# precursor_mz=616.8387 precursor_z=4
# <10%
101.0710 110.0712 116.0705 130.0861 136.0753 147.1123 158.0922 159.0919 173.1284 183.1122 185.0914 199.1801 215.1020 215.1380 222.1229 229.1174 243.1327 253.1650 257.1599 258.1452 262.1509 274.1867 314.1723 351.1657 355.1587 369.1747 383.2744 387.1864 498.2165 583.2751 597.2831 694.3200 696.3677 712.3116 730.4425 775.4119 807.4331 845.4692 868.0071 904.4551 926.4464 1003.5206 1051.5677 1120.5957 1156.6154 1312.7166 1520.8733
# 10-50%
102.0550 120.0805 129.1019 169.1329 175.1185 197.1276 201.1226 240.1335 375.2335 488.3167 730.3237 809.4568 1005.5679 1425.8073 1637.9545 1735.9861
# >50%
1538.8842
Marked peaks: 175.12 (y1 +R); 274.19 (y2 +V); 375.23 (y3 +T); 488.32 (y4 +L); 730.44 (y6 +LE); 845.47 (y7 +D); 1156.62 (y10 +PVD); 1312.72 (y11 +R); 1425.81 (y12 +L); 1538.88 (y13 +L); 1637.95 (y14 +V); 868.01 (y15^2 +P); 258.15 (b2 +EK); 387.19 (b3 +E); 730.32 (b6 +EVD); 926.45 (b8 +PV); 158.09 (y1-NH3); 257.16 (y2-NH3); 1520.87 (y13-H2O); 240.13 (b2-H2O); 369.17 (b3-H2O); 185.09 (b3-H2O^2); 498.22 (b4-H2O); 597.28 (b5-H2O); 712.31 (b6-H2O); 102.06 (a1); 169.13 (int. PV-CO); 173.13 (int. TV-CO); 183.11 (int. TV-H2O); 197.13 (int. PV); 201.12 (int. TV); 215.10 (int. VD); 215.14 (int. LT); 229.12 (int. EV); 243.13 (int. LE); 383.27 (int. LLR)
Potential peptides: {"EKEEVDPVLLRPVDDLELTVR": "99%"}
Modified residues: none
Elemental formula: C108H182N28O37
Monoisotopic mass: 2463.3221 Da
Explained intensity: 71%
Backbone bonds with an ion: 14 of 20
Observed mass: 2463.326 Da

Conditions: Proteins were cut into peptides with trypsin. Spectra from Q Exactive. Peaks come from MaxQuant's processed lists, in which most multiply charged fragments are given as 1+.